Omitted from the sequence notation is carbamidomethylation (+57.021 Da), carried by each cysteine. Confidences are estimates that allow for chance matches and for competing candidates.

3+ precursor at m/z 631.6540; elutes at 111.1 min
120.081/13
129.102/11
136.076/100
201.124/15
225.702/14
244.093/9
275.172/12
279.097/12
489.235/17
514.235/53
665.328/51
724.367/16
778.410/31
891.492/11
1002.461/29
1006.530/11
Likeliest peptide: VPADMPLYDILNEFQK
Est. probability: 90%
Runners-up: -
Formula: C87H133N19O26S
Ion assignments: 120.081 (imm(F)) | 129.102 (y1-18) | 136.076 (imm(Y)) | 244.093 (int(NE)) | 275.172 (y2) | 279.097 (int(YD)) | 489.235 (int(PLYD)) | 514.235 (b5) | 665.328 (y5) | 724.367 (b7) | 778.410 (y6) | 891.492 (y7) | 1002.461 (b9) | 1006.530 (y8)

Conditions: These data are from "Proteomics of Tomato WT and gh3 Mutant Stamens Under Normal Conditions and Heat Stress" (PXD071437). Biological source: Solanum lycopersicum. The sample: strain: Micro-Tom; material: stamens from 10 mm floral buds. Proteolysis was carried out with trypsin. Source instrument: Q Exactive.